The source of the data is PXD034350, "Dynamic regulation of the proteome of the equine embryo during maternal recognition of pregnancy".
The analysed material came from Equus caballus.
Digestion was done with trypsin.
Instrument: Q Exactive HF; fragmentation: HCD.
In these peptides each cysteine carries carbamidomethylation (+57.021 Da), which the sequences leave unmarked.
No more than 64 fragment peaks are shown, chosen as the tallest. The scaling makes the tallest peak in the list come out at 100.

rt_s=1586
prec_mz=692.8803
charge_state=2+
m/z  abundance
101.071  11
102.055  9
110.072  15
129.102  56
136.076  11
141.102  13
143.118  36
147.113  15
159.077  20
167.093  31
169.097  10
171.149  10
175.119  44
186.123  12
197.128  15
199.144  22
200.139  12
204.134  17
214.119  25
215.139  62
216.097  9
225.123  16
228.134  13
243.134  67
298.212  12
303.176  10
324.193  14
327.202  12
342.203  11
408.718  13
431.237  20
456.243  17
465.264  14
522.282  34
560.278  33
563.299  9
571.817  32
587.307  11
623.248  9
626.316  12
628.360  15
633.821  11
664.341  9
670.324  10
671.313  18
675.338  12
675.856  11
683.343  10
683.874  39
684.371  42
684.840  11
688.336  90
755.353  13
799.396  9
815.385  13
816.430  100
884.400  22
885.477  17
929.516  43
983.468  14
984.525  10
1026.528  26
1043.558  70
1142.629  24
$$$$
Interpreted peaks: 816.430 (y6); 688.336 (y5); 1043.558 (y8); 243.134 (b2); 215.139 (a2); 175.119 (y1); 929.516 (y7); 684.371 (p-NH3++); 683.874 (p-H2O++); 522.282 (y8++); 560.278 (y4); 571.817 (y9++); 1026.528 (y8-NH3); 214.119 (int VN); 1142.629 (y9); 431.237 (y3); 671.313 (y5-NH3); 456.243 (b4); 225.123 (b2-H2O); 628.360 (y10++); 324.193 (b3-H2O); 465.264 (y7++); 228.134 (int NL); 408.718 (y6++); 327.202 (int LVN); 200.139 (int NL-CO); 186.123 (int VN-CO); 342.203 (b3); 101.071 (Imm-Q); 670.324 (y5-H2O); 303.176 (y2); 102.055 (a1); 563.299 (y9-NH3++); 799.396 (y6-NH3)
Sequence: ELVNLKQEQQR [0.99]
Modified residues: none
Backbone bonds with an ion: 10 of 10
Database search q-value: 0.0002
Protein's organism: Equus caballus